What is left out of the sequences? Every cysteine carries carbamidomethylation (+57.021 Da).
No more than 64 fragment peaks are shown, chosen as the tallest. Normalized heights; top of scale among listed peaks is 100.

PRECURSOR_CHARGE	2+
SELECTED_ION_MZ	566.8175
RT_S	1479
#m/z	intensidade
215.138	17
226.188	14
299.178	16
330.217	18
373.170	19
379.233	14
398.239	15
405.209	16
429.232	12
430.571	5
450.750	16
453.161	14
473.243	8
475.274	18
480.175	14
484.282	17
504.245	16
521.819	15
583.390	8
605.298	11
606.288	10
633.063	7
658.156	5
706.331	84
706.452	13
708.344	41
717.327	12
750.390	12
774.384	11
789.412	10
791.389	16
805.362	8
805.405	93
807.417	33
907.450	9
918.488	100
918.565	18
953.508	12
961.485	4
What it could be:
* TLIVTTNNEK (99%)
Modifications: none; Elemental formula: C48H85N13O18; Calculated mass: 1131.6136 Da; Explained intensity: 46%; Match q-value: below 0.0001; Species: Flavobacterium johnsoniae
Peak annotations: 504.245: y4; 605.298: y5; 706.331: y6; 805.405: y7; 918.488: y8; 215.138: b2; 373.170: y3-NH3; 450.750: y8-H2O++

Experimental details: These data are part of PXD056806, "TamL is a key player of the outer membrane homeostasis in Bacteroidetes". Sample organism: Flavobacterium johnsoniae. Sample details: medium: CYE medium. The peptides come from proteins digested with trypsin. Tandem mass spectra were obtained on timsTOF Pro.